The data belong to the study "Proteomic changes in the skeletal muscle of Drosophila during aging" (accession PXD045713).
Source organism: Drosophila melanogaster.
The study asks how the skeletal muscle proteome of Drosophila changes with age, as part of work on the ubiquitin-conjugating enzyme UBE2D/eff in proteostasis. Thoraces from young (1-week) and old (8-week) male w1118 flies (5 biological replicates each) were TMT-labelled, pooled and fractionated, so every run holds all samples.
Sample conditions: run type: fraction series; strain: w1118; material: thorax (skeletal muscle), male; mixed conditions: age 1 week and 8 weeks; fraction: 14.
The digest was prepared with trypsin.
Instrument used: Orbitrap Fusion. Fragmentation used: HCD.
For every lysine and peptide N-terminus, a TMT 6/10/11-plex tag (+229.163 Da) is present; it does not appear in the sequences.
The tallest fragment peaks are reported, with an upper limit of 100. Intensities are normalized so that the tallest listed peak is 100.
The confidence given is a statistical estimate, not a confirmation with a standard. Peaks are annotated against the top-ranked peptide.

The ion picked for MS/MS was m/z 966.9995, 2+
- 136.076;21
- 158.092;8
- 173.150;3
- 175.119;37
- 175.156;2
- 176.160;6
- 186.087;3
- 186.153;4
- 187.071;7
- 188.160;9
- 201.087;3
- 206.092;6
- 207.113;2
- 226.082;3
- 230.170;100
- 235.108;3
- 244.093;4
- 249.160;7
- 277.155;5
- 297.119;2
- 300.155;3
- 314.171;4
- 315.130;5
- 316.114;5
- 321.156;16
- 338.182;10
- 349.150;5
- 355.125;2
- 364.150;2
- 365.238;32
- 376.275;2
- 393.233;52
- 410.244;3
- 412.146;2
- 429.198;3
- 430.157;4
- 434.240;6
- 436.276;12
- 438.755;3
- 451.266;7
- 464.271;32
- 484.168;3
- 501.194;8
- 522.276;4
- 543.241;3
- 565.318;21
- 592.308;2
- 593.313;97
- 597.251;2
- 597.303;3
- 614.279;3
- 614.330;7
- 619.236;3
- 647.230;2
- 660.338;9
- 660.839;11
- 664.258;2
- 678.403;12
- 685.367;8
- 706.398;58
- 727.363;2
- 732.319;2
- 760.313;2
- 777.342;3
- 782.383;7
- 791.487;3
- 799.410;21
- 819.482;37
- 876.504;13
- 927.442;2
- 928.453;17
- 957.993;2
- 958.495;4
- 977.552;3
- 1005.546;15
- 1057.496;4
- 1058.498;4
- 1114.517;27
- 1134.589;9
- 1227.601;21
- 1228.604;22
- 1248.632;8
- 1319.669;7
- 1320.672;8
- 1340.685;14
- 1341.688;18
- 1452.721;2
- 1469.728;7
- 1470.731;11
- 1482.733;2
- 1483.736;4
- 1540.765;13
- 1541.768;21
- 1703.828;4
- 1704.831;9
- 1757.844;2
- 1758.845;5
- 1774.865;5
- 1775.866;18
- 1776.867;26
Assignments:
230.170	cleaved tag
593.313	b3
706.398	b4
393.233	b1
819.482	b5
175.119	y1
365.238	a1
464.271	b2
1114.517	y9
1228.604	y10 M+1
136.076	imm. Y
799.410	y6
1227.601	y10
565.318	a3
1541.768	y13 M+1
1341.688	y11 M+1
928.453	y7
321.156	y2-NH3
1005.546	b7
1340.685	y11
876.504	b6
1540.765	y13
436.276	a2
678.403	a4
1470.731	y12 M+1
338.182	y2
1134.589	b8
685.367	y5
1320.672	b10 M+1
158.092	y1-NH3
1248.632	b9
1469.728	y12
187.071	internal GE
1319.669	b10
249.160	internal YL-CO
782.383	y6-NH3
614.330	y4
451.266	y3
434.240	y3-NH3
277.155	internal YL
349.150	internal NAY
316.114	internal GEE
315.130	internal ENA
314.171	internal AEI
244.093	internal EN
430.157	internal GEEN
1058.498	y8 M+1
1483.736	b11 M+1
1057.496	y8
791.487	a5
235.108	internal AY
201.087	internal AE
226.082	internal EN-H2O
300.155	internal IGE
597.303	y4-NH3
429.198	internal IGEE
977.552	a7
186.087	internal NA
1482.733	b11
297.119	internal ENA-H2O
207.113	internal AY-CO
957.993	p-H2O++
Proposed sequence: YAEIIGEENAYLYR
Posterior probability: 0.99
Modified residues: only the fixed ones
Mass error: +0.7 ppm
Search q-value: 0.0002
From protein: Phosphate carrier protein, mitochondrial (Mpcp2, Q9XZE4)
Organism: Drosophila melanogaster
Observed mass: 1931.984 Da
Order not fixed by the main ion series: none